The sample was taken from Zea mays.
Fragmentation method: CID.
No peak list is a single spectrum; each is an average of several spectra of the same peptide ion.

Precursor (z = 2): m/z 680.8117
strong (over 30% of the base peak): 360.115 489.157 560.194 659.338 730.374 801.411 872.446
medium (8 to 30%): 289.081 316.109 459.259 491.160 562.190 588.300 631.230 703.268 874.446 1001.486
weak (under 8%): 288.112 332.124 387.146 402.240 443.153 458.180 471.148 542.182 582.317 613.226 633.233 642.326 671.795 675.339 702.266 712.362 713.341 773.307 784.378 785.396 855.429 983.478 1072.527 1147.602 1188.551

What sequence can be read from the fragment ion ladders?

At charge 2+, a precursor m/z of 680.8117 gives a neutral mass of 1359.609 Da.

y series, C-terminal residue first, counted from water plus a proton (19.018):
y? 402.240: +383.222 = an unread stretch
y? 459.259: +57.019 = G
y? 588.300: +129.041 = E
y? 659.338: +71.038 = A
y? 730.374: +71.036 = A
y? 801.411: +71.037 = A
y? 872.446: +71.035 = A
y? 1001.486: +129.040 = E
y? 1072.527: +71.041 = A
The gap from the last y ion to the whole peptide (MH+) is 288.09, which corresponds to an unread stretch

The b ladder begins at 1.007 (a proton) and is read from the N-terminus:
b? 289.081: +288.074 = an unread stretch
b? 360.115: +71.034 = A
b? 489.157: +129.042 = E
b? 560.194: +71.037 = A
b? 631.230: +71.036 = A
b? 702.266: +71.036 = A
b? 773.307: +71.041 = A

Putting the steps together: (288.074 Da)AEAAAAEG(383.222 Da). This is not a full sequence.

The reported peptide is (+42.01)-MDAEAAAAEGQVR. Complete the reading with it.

Gap 288.074 -> (+42.01)-MD (288.078)
Gap 383.222 -> QVR (383.228)
Calculated mass 1359.609 Da; observed 1359.609 Da.

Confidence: high
Fragment ions: 402.240 (y3), 459.259 (y4), 588.300 (y5), 659.338 (y6), 730.374 (y7), 801.411 (y8), 872.446 (y9), 1001.486 (y10), 1072.527 (y11), 289.081 (b2), 360.115 (b3), 489.157 (b4), 560.194 (b5), 631.230 (b6), 702.266 (b7), 773.307 (b8), 712.362 (y7-H2O), 713.341 (y7-NH3), 784.378 (y8-NH3), 983.478 (y10-H2O), 471.148 (b4-H2O), 542.182 (b5-H2O), 332.124 (a3), 671.795 (precursor-H2O++), 316.109 (int DAE), 387.146 (int DAEA)